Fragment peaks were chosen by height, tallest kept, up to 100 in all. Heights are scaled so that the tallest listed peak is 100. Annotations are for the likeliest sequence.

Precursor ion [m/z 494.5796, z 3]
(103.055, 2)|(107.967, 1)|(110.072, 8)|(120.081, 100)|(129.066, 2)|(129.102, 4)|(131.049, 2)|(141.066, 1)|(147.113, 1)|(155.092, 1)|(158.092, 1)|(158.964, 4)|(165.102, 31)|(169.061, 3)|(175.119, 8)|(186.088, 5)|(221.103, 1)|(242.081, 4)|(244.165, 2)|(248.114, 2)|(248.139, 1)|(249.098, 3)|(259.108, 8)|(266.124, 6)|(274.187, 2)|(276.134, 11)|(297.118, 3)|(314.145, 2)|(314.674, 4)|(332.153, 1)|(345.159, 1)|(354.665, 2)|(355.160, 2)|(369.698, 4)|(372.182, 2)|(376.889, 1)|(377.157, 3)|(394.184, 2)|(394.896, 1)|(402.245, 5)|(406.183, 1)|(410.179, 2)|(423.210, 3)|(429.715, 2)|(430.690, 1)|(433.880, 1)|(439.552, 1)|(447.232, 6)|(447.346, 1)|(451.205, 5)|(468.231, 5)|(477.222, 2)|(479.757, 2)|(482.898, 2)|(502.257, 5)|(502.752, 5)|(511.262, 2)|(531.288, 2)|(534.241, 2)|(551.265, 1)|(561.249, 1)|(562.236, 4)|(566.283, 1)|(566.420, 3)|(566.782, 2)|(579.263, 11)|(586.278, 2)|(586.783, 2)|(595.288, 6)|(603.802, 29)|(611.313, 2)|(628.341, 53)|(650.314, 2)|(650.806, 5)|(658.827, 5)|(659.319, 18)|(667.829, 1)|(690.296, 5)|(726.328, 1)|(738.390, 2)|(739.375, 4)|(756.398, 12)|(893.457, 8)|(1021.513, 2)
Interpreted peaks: 110.072: immonium H, 120.081: immonium F, 158.092: y1-NH3, 175.119: y1, 186.088: internal QG, 248.139: a2, 259.108: b2-NH3, 266.124: internal QH, 274.187: y2, 276.134: b2, 314.145: internal QGQ, 314.674: y5²⁺, 354.665: b6-H2O²⁺, 355.160: b6-NH3²⁺, 369.698: y6-H2O²⁺, 394.184: internal QQH, 402.245: y3, 447.232: y7²⁺, 451.205: internal GQQH, 502.257: y8-H2O²⁺, 502.752: y8-NH3²⁺, 511.262: y8²⁺, 531.288: y4, 566.283: y9-H2O²⁺, 566.782: y9-NH3²⁺, 595.288: y10-NH3²⁺, 603.802: y10²⁺, 611.313: y5-NH3, 628.341: y5, 658.827: y11-H2O²⁺, 659.319: y11-NH3²⁺, 667.829: y11²⁺, 726.328: b6, 738.390: y6-H2O, 739.375: y6-NH3, 756.398: y6, 893.457: y7, 1021.513: y8
Peptide: FQGQQHQPEQVR (confident)
Error: -0.1 ppm
Bonds covered: 10 of 11
Neutral mass: 1480.717 Da

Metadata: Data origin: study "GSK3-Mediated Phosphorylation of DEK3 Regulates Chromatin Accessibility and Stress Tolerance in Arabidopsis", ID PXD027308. Species sampled: Arabidopsis thaliana. The sample: material: seedling nuclei; time: 10 days old; genotype: DEK3 T313D-GFP (phospho-mimic); treatment: GFP immunoprecipitation; extract: anti-GFP pull-down of cross-linked nuclear extract. The sample was digested using trypsin. Fragmentation: HCD; instrument: Q Exactive.